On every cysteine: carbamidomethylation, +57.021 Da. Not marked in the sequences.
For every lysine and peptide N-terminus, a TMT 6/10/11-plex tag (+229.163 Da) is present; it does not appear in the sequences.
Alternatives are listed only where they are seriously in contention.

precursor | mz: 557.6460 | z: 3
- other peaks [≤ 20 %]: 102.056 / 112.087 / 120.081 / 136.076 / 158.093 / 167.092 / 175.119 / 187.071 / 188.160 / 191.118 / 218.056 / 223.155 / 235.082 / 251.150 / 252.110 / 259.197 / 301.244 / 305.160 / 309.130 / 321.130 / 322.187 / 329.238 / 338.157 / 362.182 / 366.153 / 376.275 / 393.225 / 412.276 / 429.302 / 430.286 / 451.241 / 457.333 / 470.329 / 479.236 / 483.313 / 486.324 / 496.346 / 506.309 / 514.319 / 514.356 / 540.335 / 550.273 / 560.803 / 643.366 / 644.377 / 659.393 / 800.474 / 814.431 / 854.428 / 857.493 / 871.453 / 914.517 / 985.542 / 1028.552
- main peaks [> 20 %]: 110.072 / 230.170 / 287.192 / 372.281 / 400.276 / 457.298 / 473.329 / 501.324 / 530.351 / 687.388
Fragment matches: y1 = 175.119 | y2 = 322.187 | y3 = 393.225 | y4 = 506.309 | y5 = 643.366 | y7 = 814.431 | y8 = 871.453 | b1 = 329.238 | b2 = 430.286 | b3 = 501.324 | b5 = 687.388 | b6 = 800.474 | b7 = 857.493 | b8 = 914.517 | b9 = 1028.552 | y1-NH3 = 158.093 | y2-NH3 = 305.160 | y8-NH3 = 854.428 | b2-H2O = 412.276 | b3-H2O = 483.313 | b4-H2O = 540.335 | a1 = 301.244 | a3 = 473.329 | a5 = 659.393 | internal-GE = 187.071 | internal-HL-CO = 223.155 | internal-HL = 251.150 | internal-NH = 252.110 | internal-GNH = 309.130 | internal-GGNH = 366.153 | imm(E) = 102.056 | imm(H) = 110.072 | imm(R-NH3) = 112.087 | imm(F) = 120.081 | whole tag = 230.170
Top hit: VTAGELGGNHLAFR
Confidence in the match: very strong
Other possibilities: none found
Modified residues: only the fixed ones
Formula: C71[13C]4H120N21[15N]O21
Monoisotopic mass: 1669.9103 Da
Mass error: +3.5 ppm
Bond coverage: 12 of 13
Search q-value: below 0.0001
Species: Mus musculus
Observed mass: 1669.916 Da
Order not fixed by the main ion series: G4-E5

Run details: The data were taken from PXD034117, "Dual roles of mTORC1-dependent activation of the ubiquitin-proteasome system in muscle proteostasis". The sample was obtained from Mus musculus. Recorded for this sample: material: skeletal muscle. Protease for the digest: trypsin. Tandem mass spectra were obtained on Q Exactive HF.